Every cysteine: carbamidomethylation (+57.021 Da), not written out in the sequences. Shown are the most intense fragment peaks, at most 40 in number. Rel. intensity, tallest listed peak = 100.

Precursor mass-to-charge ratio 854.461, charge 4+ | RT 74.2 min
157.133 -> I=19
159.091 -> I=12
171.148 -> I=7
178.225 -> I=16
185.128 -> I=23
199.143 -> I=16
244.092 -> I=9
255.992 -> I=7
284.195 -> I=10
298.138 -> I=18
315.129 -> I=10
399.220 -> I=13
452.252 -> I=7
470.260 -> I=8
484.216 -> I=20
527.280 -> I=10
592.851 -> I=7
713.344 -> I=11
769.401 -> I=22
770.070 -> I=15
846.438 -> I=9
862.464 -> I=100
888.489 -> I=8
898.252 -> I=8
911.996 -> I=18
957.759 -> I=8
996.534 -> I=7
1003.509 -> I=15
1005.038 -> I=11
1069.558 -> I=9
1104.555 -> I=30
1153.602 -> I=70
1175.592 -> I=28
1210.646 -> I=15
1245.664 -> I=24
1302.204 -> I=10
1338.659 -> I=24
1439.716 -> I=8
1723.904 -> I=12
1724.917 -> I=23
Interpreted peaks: 862.464: y14^2, 911.996: y15^2 +V, 1005.038: y16^2 +W, 1069.558: y17^2 +E, 1153.602: y19^2 +PA, 769.401: y19^3, 1245.664: y21^2 +AL, 1302.204: y22^2 +I, 185.128: b2 +AL, 284.195: b3 +V, 399.220: b4 +D, 470.260: b5 +A, 527.280: b6 +G, 713.344: b8 +AD, 996.534: b11 +VIA, 452.252: b5-18, 157.133: a2, 244.092: internal DAG, 298.138: internal PAE, 315.129: internal DAGA, 484.216: internal PAEW, 159.091: imm W
Top hit: ALVDAGADVIALPAEWVPGPLKEYHWNTLLR (90%)
Modifications: none; Formula: C160H244N40O43; Share of listed intensity explained: 63%; Bonds covered: 14 of 30; Protein: Nitrilase/cyanide hydratase and apolipoprotein N-acyltransferase (MSMEG_3347, A0QXL6); Location: 161-191; Protein's organism: Mycolicibacterium smegmatis; Measured neutral mass: 3413.815 Da; Order not fixed by the main ion series: A1-L2, A7-D8, P13-A14, P18-R31

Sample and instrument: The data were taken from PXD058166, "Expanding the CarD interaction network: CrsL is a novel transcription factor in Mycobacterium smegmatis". Sample origin: Mycolicibacterium smegmatis. Experimental condition: material: cells; genotype: CarD-FLAG; treatment: anhydrotetracycline induction; dose: 1 ng/mL anhydrotetracycline; time: stationary phase (24 h); medium: Middlebrook 7H9 with 0.2% glycerol and 0.05% Tween 80; extract: anti-FLAG immunoprecipitation eluate. Proteins were cut into peptides with trypsin. Recorded with HCD fragmentation (instrument: Orbitrap Fusion Lumos).